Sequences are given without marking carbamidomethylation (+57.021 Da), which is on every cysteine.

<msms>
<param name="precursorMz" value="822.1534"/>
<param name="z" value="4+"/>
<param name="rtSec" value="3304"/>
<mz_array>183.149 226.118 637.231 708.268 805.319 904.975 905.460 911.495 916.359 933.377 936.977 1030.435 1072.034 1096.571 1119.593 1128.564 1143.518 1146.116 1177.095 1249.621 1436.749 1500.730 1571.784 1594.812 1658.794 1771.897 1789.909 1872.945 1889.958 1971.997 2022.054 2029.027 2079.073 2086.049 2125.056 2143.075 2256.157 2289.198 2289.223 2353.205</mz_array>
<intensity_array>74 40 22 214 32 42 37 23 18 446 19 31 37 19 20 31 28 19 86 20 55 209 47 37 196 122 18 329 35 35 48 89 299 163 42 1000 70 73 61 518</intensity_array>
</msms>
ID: NPYM(+15.99)DAPQPIGGGVTISAPHM(+15.99)HAFALEYLR (secure)
Modified residues: oxidation on M4 and oxidation on M21
Formula: C147H221N39O43S2
Intensity explained: 94%
Bonds covered: 16 of 29
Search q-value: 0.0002
From protein: Protein-L-isoaspartate(D-aspartate) O-methyltransferase (Pcmt, Q27869)
Location: 44-73
Species: Drosophila melanogaster
Residues whose order the peaks leave open: N1-D5, P19-M21, H22-A23, F24-R30
Identified fragments: [(226.118, "PQ internal"), (637.231, "b5"), (708.268, "b6"), (805.319, "b7"), (904.975, "y16-CH4SO++"), (911.495, "y7"), (916.359, "b8-NH3"), (933.377, "b8"), (936.977, "y16++"), (1030.435, "b9"), (1072.034, "y20++"), (1119.593, "y9"), (1128.564, "y21++"), (1143.518, "b10"), (1177.095, "y22++"), (1249.621, "y10-NH3"), (1436.749, "y12-CH4SO"), (1500.730, "y12"), (1571.784, "y13"), (1594.812, "y14-CH4SO"), (1658.794, "y14"), (1771.897, "y15"), (1872.945, "y16"), (1971.997, "y17"), (2022.054, "y19-CH4SO"), (2029.027, "y18"), (2079.073, "y20-CH4SO"), (2086.049, "y19"), (2125.056, "y20-H2O"), (2143.075, "y20"), (2256.157, "y21"), (2289.223, "y22-CH4SO"), (2353.205, "y22")]

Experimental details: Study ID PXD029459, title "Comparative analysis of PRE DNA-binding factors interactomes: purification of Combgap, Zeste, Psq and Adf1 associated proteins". This sample is of Drosophila melanogaster origin. The sample: strain: S2 cells; material: nuclear extract; extract: immunoprecipitation eluate. Peptides were generated by digestion with trypsin. Which instrument? Orbitrap Fusion Lumos.